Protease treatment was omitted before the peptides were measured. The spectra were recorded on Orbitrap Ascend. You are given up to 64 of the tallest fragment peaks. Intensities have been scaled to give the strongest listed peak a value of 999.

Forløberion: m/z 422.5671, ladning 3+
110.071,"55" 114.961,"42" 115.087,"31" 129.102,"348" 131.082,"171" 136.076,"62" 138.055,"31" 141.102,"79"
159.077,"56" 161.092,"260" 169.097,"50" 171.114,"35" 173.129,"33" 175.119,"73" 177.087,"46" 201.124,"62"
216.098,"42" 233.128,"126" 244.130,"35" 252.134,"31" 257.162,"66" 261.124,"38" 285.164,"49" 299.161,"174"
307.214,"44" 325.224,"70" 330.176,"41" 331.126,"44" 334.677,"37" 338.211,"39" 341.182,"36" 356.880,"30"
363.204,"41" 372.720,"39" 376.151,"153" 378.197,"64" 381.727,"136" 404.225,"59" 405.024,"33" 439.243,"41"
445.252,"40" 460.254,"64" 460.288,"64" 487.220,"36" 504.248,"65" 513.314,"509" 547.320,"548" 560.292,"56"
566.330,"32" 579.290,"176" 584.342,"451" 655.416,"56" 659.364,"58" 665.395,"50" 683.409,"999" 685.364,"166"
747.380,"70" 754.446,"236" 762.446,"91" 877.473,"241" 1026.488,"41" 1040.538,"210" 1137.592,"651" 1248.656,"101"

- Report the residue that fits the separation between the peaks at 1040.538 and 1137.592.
  Gap of 97.054 observed, consistent with residue mass 97.053 for proline (P).

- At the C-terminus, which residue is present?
  Alanine (A)

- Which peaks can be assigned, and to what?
  136.08 is imm(Y), 330.18 is y3-NH3, 338.21 is y6++, 372.72 is y7-H2O++, 376.15 is internal PYD, 381.73 is y7++, 439.24 is y8++, 460.29 is y4, 487.22 is b4-NH3, 504.25 is b4, 547.32 is y5, 560.29 is y10-H2O++, 762.45 is y7, 877.47 is y8, 1040.54 is y9, 1137.59 is y10

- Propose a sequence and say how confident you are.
  KPYDSKSLRTA 0.99

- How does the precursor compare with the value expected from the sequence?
  theoretical_mz=422.5665; error=+1.5 ppm.